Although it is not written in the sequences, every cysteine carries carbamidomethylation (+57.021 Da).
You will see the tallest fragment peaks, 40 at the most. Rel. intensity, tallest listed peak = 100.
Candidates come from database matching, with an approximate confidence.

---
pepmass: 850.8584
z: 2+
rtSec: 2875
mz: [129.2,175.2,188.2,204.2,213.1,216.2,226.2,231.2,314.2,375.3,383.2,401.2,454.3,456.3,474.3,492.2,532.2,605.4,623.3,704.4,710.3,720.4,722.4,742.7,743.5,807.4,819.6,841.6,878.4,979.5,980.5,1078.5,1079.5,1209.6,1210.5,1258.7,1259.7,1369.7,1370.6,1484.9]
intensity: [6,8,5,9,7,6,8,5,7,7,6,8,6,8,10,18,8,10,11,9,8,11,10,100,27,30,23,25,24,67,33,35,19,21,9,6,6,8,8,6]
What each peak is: 175.2 (y1), 375.3 (y3), 605.4 (y5), 720.4 (y6), 807.4 (y7), 878.4 (y8), 979.5 (y9), 1078.5 (y10), 1209.6 (y11), 1369.7 (y12), 231.2 (b2), 492.2 (b4), 623.3 (b5), 722.4 (b6), 213.1 (b2-H2O), 314.2 (b3-H2O), 474.3 (b4-H2O), 704.4 (b6-H2O), 841.6 (parent-H2O^2), 980.5 (y9+i), 1079.5 (y10+i), 1210.5 (y11+i), 1370.6 (y12+i)
Candidate: (+42.01)-TSTCMVTASDDDSIR - strong, 85% or other - very weak, 15%
Chemical formula: C65H109N19O30S2 | Theoretical neutral mass: 1699.7029 Da | Mass error: -0.4 ppm | Intensity explained: 62% | Backbone bonds with an ion: 11 of 14 | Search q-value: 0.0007 | Precursor neutral mass: 1699.702 Da | Stretches of unproven order: T1-S2, S13-I14

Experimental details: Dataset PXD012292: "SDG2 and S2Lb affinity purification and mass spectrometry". Derived from Arabidopsis thaliana. Sample conditions: material: seedlings; time: 10 days old. Proteolytic enzyme: trypsin. Run on Orbitrap Fusion. Expect fragment mass errors of up to 0.5 m/z.